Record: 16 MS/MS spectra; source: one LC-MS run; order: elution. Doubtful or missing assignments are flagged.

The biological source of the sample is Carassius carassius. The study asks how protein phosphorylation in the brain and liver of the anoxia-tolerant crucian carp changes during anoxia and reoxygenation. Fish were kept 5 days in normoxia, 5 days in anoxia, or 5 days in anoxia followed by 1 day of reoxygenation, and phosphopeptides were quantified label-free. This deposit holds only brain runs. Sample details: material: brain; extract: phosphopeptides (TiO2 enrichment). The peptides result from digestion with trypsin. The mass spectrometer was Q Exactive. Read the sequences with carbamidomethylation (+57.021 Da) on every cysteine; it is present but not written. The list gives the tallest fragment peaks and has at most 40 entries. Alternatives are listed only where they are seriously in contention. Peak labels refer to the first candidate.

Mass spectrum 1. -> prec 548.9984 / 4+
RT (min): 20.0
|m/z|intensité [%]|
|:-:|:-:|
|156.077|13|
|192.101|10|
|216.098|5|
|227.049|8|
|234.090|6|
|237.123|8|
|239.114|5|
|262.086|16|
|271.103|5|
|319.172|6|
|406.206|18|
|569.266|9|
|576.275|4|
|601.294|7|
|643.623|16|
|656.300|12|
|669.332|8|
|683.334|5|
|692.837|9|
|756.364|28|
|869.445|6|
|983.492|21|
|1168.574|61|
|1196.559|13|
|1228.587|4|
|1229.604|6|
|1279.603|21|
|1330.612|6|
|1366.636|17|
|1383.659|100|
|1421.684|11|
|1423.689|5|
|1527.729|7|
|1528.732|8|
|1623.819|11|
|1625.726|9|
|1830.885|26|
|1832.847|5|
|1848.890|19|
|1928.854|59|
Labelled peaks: y3 (319.172), y11 (1196.559), y13 (1421.684), y17 (1928.854), y17³⁺ (643.623), y4-NH3²⁺ (216.098), y17-H3PO4 (1830.885), a2 (237.123)
Call: YTPSRS(ph)PQTYSRPGSESGR
Posterior probability: 25%
Alternatives: YT(ph)PSRSPQTYSRPGSESGR [20%]; YTPS(ph)RSPQTYSRPGSESGR [10%]
Localization is not certain.
Neutral mass: 2191.964 Da
Further peaks fit a co-eluting peptide: TCSQGQNLSLREDH [z=3] - y1 (156.077), b2 (262.086), y2 (271.103), y5 (669.332), y6 (756.364), y7 (869.445), y8 (983.492), y10 (1168.574), y12 (1383.659)

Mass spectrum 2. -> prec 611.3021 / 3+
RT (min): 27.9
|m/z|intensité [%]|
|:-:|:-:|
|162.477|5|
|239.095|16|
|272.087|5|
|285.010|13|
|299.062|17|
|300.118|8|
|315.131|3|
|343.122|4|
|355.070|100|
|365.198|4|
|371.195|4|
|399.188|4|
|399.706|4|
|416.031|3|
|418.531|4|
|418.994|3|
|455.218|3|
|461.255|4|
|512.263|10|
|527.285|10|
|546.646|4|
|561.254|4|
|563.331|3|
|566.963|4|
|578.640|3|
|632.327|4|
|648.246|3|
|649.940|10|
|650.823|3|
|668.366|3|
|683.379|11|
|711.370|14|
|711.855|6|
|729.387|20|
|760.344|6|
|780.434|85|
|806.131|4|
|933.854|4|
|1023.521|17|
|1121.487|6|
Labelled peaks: y5 (632.327), y6 (729.387), y6²⁺ (365.198), y9 (1121.487), y9²⁺ (561.254), y13²⁺ (760.344), y6-H2O (711.370), y7-H3PO4²⁺ (399.706), y9-H3PO4 (1023.521), y9-H3PO4²⁺ (512.263), precursor-H3PO4³⁺ (578.640), int PSD (300.118), int PSDV (399.188)
Call: AIKPSDVPQS(ph)PDDVKR
Posterior probability: 90%
Formula: C75H127N22O29P
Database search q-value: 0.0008
Neutral mass: 1830.884 Da
Residues the ladder does not order: A1-K3, P4-V7, P8-S10, D12-R16

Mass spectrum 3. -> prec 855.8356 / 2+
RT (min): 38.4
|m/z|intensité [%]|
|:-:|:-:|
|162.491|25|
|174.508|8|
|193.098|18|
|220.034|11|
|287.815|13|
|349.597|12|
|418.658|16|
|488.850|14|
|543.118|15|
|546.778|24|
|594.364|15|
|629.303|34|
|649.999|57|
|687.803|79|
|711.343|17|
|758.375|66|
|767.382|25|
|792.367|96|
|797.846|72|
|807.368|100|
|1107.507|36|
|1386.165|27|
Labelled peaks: y5 (629.303), y6 (792.367), y9 (1107.507), a2 (193.098)
Call: GYTS(ph)DSEVYTEHSR
Posterior probability: 25%
Alternatives: GYT(ph)SDSEVYTEHSR [15%]; GY(ph)TSDSEVYTEHSR [15%]
Localization is not certain.
Neutral mass: 1709.657 Da

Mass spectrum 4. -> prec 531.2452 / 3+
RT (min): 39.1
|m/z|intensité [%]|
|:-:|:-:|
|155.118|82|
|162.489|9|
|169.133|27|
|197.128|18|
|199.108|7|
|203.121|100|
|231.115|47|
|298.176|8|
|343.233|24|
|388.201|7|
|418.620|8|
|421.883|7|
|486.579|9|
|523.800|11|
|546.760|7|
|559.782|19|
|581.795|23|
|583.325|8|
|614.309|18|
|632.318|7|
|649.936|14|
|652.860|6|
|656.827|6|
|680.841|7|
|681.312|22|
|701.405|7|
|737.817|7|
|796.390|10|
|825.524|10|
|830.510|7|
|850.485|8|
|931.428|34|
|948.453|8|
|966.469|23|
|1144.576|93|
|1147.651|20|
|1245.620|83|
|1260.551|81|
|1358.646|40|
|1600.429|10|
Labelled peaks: y3 (343.233), y7 (796.390), y11 (1260.551), y12²⁺ (681.312), b2 (231.115), y9-H3PO4 (966.469), y11-H3PO4²⁺ (581.795), y12-H3PO4²⁺ (632.318), y13-H2O²⁺ (737.817), a2 (203.121), int TPV (298.176)
Call: VMTPVTS(ph)GKTS(ph)PVK
Posterior probability: 35%
Alternatives: VMTPVT(ph)SGKTS(ph)PVK [35%]; VMTPVTS(ph)GKT(ph)SPVK [5%]; VMTPVT(ph)SGKT(ph)SPVK [5%]
Localization is not certain.
Neutral mass: 1590.714 Da

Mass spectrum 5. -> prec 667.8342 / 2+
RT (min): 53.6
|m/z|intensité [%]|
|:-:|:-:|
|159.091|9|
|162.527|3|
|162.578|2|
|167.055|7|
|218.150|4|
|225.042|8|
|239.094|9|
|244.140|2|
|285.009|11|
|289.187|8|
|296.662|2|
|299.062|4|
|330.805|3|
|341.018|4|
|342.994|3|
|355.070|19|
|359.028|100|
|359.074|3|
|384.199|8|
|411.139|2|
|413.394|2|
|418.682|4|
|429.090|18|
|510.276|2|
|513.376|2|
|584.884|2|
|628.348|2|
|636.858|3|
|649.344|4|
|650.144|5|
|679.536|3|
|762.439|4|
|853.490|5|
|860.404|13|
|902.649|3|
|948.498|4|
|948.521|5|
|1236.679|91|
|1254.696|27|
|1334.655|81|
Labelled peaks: y2 (218.150), y3 (289.187), y8 (853.490), b2 (244.140), b3 (411.139), b8 (860.404), b4-H3PO4 (384.199), b7-H3PO4 (649.344), b9-H3PO4 (948.498), b10-H3PO4²⁺ (510.276), precursor (1334.655), imm W (159.091)
Call: SRS(ph)APPALWAAK
Posterior probability: 75%
Alternatives: S(ph)RSAPPALWAAK [15%]
Localization is not certain.
Neutral mass: 1333.654 Da

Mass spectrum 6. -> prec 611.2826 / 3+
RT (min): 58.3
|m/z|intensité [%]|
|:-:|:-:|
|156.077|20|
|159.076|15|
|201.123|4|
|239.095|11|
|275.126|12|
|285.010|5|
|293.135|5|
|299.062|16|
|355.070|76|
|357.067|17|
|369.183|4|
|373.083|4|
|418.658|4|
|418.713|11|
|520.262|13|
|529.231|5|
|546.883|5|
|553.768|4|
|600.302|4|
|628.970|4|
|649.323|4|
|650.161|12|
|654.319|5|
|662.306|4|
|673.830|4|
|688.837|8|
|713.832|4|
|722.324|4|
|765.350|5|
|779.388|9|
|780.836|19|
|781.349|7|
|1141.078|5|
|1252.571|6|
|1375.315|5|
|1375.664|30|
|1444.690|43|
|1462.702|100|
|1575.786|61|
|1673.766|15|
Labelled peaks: y1 (156.077), y2 (293.135), y5 (520.262), y7 (722.324), y10²⁺ (553.768), y14²⁺ (780.836), y15 (1673.766), b2 (159.076), y2-H2O (275.126), y13-H3PO4 (1375.664), y14-H3PO4 (1462.702), y15-H3PO4 (1575.786), int LS (201.123)
Call: SALSS(ph)SLRDLSDAGVHH
Posterior probability: 45%
Alternatives: SALSSS(ph)LRDLSDAGVHH [30%]; SALS(ph)SSLRDLSDAGVHH [20%]
Localization is not certain.
Neutral mass: 1830.826 Da

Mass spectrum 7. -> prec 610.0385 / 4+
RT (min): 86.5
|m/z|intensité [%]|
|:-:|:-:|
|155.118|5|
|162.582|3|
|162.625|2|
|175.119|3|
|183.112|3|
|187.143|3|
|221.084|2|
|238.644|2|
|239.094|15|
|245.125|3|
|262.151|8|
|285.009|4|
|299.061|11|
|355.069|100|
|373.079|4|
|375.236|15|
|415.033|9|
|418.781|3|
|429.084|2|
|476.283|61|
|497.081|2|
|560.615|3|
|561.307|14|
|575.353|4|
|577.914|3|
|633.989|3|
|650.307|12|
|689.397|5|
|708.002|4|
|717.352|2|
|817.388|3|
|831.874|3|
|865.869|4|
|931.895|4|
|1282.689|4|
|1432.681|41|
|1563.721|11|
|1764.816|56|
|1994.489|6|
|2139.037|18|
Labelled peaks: y1 (175.119), y2 (262.151), y3 (375.236), y4 (476.283), y4²⁺ (238.644), y5 (575.353), y6 (689.397), y17³⁺ (633.989), b17²⁺ (931.895), y2-NH3 (245.125), y20-H2O (2139.037), b2-H3PO4 (183.112), b16-H2O²⁺ (865.869), b17-H3PO4 (1764.816)
Call: S(ph)IEGAHGFSPRPVDMSNVTLSR
Posterior probability: 45%
Alternatives: SIEGAHGFS(ph)PRPVDMSNVTLSR [35%]; SIEGAHGFSPRPVDMS(ph)NVTLSR [10%]
Localization is not certain.
Neutral mass: 2436.125 Da

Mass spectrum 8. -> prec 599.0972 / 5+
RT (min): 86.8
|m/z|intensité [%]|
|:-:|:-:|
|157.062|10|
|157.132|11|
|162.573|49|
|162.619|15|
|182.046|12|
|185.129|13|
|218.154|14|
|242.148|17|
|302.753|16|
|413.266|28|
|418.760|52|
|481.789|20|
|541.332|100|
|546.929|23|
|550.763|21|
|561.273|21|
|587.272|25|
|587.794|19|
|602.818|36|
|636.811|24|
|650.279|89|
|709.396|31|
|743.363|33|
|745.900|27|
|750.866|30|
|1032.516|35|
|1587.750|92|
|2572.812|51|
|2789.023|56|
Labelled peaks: y5 (541.332), y10²⁺ (587.272), y11²⁺ (636.811), y13²⁺ (750.866), y14 (1587.750), b12²⁺ (602.818), int GIA (242.148)
Call: LGIAVIHGEAQDAESDLVDGRHS(ph)PPTVK
Posterior probability: 60%
Neutral mass: 2990.450 Da

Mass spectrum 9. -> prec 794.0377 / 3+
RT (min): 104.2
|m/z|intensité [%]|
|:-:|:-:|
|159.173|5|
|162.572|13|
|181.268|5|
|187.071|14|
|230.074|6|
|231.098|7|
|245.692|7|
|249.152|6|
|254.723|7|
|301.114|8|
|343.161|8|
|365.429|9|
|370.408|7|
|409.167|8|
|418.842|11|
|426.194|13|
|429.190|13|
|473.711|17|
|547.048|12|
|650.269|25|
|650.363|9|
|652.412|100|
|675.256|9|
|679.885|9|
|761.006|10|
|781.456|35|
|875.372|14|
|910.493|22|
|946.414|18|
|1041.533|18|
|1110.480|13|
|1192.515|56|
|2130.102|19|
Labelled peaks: y6 (652.412), y7 (781.456), y8 (910.493), y9 (1041.533), b5 (675.256), b7 (875.372), b8 (946.414), b8²⁺ (473.711), b7-H2O²⁺ (429.190), b10-H2O (1192.515), int TE (231.098)
Call: RHS(ph)DVSLAYTEMEEPLGPLR
Posterior probability: 85%
Alternatives: RHSDVS(ph)LAYTEMEEPLGPLR [5%]
Localization is not certain.
Formula: C99H159N28O36PS
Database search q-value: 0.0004
Neutral mass: 2379.091 Da
Residues the ladder does not order: R1-V5, S6-L7, Y9-E11, P15-R20

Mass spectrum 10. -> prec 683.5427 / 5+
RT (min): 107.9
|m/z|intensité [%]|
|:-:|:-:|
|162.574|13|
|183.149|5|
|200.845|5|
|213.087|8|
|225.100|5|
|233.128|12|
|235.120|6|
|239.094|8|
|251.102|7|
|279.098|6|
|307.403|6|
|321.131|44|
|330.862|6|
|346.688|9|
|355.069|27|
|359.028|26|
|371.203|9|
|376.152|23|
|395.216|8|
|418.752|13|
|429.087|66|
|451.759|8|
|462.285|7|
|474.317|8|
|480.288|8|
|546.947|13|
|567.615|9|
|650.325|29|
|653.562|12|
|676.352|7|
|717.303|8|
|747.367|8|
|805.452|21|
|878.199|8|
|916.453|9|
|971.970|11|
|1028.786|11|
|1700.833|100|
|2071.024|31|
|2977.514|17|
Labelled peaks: y3 (371.203), y14 (1700.833), y14³⁺ (567.615), y16²⁺ (971.970), y18 (2071.024), b4 (480.288), b6²⁺ (346.688), b7 (805.452), b8²⁺ (451.759), b4-H2O (462.285), int PYD (376.152)
Call: KHTLPDLPYDYGALEPHICAEIMQLHHSK
Posterior probability: 90%
Formula: C153H233N41O44S2
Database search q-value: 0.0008
Neutral mass: 3412.677 Da
Residues the ladder does not order: K1-L4, P5-D6, Y9-Y11, G12-A13, L14-E15, P16-H26, H27-K29

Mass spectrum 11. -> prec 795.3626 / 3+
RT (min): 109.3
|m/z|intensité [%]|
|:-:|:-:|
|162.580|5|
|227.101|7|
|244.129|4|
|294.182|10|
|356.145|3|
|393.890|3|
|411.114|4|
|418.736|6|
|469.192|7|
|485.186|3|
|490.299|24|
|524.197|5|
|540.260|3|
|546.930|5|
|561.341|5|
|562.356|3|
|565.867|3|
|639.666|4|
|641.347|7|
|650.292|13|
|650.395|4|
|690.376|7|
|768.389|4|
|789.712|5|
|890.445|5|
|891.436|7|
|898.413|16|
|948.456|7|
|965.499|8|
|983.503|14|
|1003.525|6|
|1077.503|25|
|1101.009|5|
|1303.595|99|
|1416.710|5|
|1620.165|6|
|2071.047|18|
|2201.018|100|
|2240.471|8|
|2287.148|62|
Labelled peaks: y2 (294.182), y4 (490.299), y5 (561.341), y6 (690.376), y8 (948.456), y9 (1077.503), y11 (1303.595), y12 (1416.710), b9-H3PO4 (983.503), int PEE (356.145), int PEEE (485.186)
Call: ISDES(ph)LDKIPEEEEEAPVFK
Posterior probability: 55%
Alternatives: IS(ph)DESLDKIPEEEEEAPVFK [35%]
Localization is not certain.
Neutral mass: 2383.066 Da

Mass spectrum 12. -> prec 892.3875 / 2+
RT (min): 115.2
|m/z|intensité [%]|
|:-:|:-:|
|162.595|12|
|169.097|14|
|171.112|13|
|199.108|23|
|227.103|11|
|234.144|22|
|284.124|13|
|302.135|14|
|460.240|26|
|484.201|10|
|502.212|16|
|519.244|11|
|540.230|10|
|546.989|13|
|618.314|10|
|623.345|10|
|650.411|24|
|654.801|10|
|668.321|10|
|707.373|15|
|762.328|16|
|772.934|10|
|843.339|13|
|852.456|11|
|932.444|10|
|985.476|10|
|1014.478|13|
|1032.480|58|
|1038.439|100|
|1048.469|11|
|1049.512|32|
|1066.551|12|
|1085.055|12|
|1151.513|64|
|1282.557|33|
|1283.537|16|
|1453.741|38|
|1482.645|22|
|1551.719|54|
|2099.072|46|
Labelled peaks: y4 (519.244), y6 (762.328), y8 (1038.439), y9 (1151.513), y10 (1282.557), y12 (1482.645), b3 (302.135), b5 (502.212), b3-H2O (284.124), b5-H2O (484.201)
Call: DSVAEMLFEQDNEEK
Posterior probability: 90%
Formula: C74H114N18O31S
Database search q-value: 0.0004
Neutral mass: 1782.760 Da
Residues the ladder does not order: D1-V3, A4-E5, F8-E9, Q10-D11, N12-K15

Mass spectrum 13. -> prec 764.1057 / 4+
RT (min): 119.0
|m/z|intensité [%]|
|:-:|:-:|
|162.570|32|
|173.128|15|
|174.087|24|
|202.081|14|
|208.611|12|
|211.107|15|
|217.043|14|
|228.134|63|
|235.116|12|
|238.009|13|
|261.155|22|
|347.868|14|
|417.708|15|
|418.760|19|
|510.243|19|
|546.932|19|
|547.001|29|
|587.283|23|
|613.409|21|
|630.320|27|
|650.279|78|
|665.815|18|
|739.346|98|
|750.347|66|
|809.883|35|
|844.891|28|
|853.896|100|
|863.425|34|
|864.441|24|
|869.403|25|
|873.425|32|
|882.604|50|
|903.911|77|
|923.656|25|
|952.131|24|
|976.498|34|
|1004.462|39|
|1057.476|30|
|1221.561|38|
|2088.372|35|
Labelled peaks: y2 (261.155), y4 (587.283), y5 (750.347), y6 (863.425), y7 (976.498), y12²⁺ (809.883), y14²⁺ (903.911), b2 (202.081), y13-NH3²⁺ (844.891), b7-H3PO4 (739.346), b12-H2O²⁺ (665.815), a2 (174.087)
Call: NSSRPQS(ph)PLSITSFEDNHLIYYYNK
Posterior probability: 70%
Alternatives: NSS(ph)RPQSPLSITSFEDNHLIYYYNK [15%]
Localization is not certain.
Neutral mass: 3052.394 Da

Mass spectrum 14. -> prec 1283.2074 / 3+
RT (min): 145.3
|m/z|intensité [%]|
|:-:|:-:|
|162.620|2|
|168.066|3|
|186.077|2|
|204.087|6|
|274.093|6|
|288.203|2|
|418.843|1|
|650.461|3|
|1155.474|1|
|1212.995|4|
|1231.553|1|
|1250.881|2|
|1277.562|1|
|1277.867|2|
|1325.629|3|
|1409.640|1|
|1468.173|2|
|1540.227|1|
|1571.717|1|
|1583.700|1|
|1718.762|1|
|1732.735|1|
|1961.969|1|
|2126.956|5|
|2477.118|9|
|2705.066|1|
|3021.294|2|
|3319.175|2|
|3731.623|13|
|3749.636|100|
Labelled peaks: y2 (288.203), y10 (1325.629), y12 (1571.717), y13 (1718.762), y16 (2126.956), y28-NH3²⁺ (1732.735), b20-H3PO4²⁺ (1155.474), b21-H3PO4²⁺ (1212.995)
Call: S(ph)AKDSDDDEEVVHVDRDHFMDEFFEQVEEIR
Posterior probability: 35%
Alternatives: SAKDS(ph)DDDEEVVHVDRDHFMDEFFEQVEEIR [25%]
Localization is not certain.
Neutral mass: 3846.600 Da

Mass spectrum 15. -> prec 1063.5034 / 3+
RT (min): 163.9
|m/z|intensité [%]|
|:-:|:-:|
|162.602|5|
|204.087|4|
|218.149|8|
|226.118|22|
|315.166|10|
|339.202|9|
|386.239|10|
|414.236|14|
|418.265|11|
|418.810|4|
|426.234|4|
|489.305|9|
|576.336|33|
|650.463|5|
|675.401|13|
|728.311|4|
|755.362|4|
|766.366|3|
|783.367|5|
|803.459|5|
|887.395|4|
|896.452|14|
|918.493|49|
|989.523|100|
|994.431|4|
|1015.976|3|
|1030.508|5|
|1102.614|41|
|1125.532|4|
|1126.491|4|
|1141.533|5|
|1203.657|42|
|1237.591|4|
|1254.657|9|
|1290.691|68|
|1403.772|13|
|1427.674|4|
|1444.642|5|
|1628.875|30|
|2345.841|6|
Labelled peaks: y2 (218.149), y4 (418.265), y5 (489.305), y6 (576.336), y7 (675.401), y8 (803.459), y9 (918.493), y10 (989.523), y11 (1102.614), y12 (1203.657), y13 (1290.691), y14 (1403.772), y16 (1628.875), b3 (315.166), b4 (414.236), b11 (1126.491), b10-H2O (994.431), a4 (386.239), int PQ (226.118), int PQL (339.202), int SPQL (426.234)
Call: LSNVSSS(ph)GSINMTDSPQLSTLADQVSASLAK
Posterior probability: 25%
Alternatives: LSNVSS(ph)SGSINMTDSPQLSTLADQVSASLAK [25%]; LSNVS(ph)SSGSINMTDSPQLSTLADQVSASLAK [20%]; LSNVSSSGS(ph)INMTDSPQLSTLADQVSASLAK [15%]
Localization is not certain.
Neutral mass: 3187.488 Da

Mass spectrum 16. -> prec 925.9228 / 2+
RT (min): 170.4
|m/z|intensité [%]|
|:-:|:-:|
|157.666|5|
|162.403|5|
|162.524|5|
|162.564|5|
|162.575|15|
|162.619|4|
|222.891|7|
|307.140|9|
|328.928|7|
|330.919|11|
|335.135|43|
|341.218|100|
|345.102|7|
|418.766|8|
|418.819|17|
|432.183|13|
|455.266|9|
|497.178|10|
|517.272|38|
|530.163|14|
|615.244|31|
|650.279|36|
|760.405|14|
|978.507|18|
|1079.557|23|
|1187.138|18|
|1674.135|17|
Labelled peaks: y3 (341.218), y4 (455.266), y7 (760.405), y9 (978.507), y10 (1079.557), b5 (530.163), b4-H3PO4 (335.135), b5-H3PO4 (432.183)
Call: (pyro)-QPS(ph)GPLETAFSAFNPPK
Posterior probability: 90%
Formula: C82H120N19O28P
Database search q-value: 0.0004
Neutral mass: 1849.831 Da
Residues the ladder does not order: Q1-P5, L6-E7, A9-F10, S11-F13, P15-K17